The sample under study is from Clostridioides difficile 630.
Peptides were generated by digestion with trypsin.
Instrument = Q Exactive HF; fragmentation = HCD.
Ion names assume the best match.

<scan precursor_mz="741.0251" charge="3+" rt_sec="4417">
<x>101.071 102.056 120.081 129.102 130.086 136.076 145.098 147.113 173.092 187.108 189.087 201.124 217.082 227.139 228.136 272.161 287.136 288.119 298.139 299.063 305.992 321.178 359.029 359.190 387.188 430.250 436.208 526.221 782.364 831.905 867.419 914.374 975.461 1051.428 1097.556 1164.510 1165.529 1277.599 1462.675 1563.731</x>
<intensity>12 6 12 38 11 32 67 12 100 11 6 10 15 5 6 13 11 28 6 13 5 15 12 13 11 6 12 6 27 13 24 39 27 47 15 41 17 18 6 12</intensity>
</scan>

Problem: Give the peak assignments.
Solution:
ion	m/z
y1 +K	147.113
y3 +SS	321.178
y4 +D	436.208
y8	914.374
y9 +H	1051.428
y9 2+	526.221
y10 +I	1164.510
y11 +I	1277.599
y13 +NA	1462.675
y14 +T	1563.731
y14 2+	782.364
y15 2+ +V	831.905
y16 2+ +A	867.419
y18 2+ +SE	975.461
b2 +TA	173.092
b3 +V	272.161
b4 +S	359.190
y1-H2O	129.102
y1-NH3	130.086
a2	145.098
VS internal	187.108
SE-CO internal	189.087
VT internal	201.124
SE internal	217.082
TNA internal	287.136
SEA internal	288.119
AVSE internal	387.188
E immonium	102.056
Y immonium	136.076

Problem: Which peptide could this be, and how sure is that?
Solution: TAVSEAVTNAIIHGYEEDSSK
Match confidence: very strong, 99%

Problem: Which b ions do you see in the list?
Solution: b2, b3 and b4.

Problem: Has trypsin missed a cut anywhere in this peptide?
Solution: None.